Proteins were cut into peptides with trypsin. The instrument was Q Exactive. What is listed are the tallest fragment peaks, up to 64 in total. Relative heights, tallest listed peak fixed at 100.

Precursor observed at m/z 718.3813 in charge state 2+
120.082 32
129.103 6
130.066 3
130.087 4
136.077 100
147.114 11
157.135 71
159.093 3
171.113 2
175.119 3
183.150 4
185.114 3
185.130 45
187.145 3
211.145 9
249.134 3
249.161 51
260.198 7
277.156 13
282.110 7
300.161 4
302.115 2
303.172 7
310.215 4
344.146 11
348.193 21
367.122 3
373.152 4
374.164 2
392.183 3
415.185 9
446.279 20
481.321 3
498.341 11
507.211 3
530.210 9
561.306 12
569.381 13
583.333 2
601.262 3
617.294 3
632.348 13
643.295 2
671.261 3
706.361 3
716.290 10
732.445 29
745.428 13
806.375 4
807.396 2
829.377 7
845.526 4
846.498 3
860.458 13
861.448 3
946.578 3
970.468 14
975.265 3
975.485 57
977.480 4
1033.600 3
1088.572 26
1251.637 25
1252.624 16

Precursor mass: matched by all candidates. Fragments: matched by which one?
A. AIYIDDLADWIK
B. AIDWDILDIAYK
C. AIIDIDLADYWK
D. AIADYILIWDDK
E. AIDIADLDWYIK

Answer: A

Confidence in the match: almost certain, 99%
Ions assigned:
- 129.103: y1-H2O
- 130.087: y1-NH3
- 136.077: imm Y
- 147.114: y1
- 157.135: a2
- 159.093: imm W
- 185.130: b2
- 249.161: int(IY-CO)
- 260.198: y2
- 277.156: int(IY)
- 302.115: int(DW)
- 344.146: int(IDD)
- 348.193: b3
- 373.152: int(ADW)
- 392.183: int(YID)
- 415.185: int(DDLA)
- 446.279: y3
- 507.211: int(YIDD)
- 561.306: y4
- 632.348: y5
- 745.428: y6
- 860.458: y7
- 975.485: y8
- 1088.572: y9
- 1251.637: y10